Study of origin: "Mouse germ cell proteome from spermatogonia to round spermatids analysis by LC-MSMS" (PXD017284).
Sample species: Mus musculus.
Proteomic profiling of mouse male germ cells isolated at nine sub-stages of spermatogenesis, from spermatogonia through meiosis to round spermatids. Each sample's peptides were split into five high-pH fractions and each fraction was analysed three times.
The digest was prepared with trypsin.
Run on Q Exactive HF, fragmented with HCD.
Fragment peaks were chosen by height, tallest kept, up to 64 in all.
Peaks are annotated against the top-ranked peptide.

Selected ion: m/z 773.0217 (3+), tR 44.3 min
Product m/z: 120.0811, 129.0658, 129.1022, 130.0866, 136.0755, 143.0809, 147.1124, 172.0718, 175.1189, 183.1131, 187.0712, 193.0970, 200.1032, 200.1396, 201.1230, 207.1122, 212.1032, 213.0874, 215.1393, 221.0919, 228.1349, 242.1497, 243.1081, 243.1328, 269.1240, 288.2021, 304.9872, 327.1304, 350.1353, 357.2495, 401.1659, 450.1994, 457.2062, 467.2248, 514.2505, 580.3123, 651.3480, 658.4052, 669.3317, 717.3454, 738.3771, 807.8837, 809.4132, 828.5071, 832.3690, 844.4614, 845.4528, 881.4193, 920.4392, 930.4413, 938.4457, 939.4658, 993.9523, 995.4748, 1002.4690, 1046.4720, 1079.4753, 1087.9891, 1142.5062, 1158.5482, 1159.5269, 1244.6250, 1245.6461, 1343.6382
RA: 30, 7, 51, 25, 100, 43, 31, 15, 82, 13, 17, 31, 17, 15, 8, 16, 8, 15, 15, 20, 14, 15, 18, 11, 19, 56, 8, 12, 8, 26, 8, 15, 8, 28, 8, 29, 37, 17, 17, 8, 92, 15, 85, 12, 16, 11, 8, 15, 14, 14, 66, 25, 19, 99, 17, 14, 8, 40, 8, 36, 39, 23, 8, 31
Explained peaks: 136.0755: imm. Y, 995.4748: y9, 738.3771: y6, 809.4132: y7, 175.1189: y1, 938.4457: y8, 143.0809: b2, 1087.9891: y19++, 1159.5269: b11, 651.3480: y5, 1158.5482: y10, 193.0970: internal YG-CO, 1343.6382: y12, 120.0811: imm. F, 580.3123: y4, 467.2248: y3, 221.0919: internal YG, 993.9523: y17-NH3++, 243.1081: internal NQ, 187.0712: internal GE, 200.1032: b3, 1002.4690: y17++, 172.0718: internal GN, 881.4193: y15++, 807.8837: y14++, 450.1994: y3-NH3, 920.4392: y8-H2O, 350.1353: internal YGE, 1079.4753: y19-NH3++, 1142.5062: b11-NH3, 129.0658: internal AG
Assignment: AAGNQNFRN(deam)GQYGEASALYER (prob. 95%)
Modifications: deamidation on N9; Theoretical neutral mass: 2316.0519 Da; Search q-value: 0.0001; Species: Mus musculus; Residues the ladder does not order: Q5-N6, R8-N9, G10-Q11, Y19-E20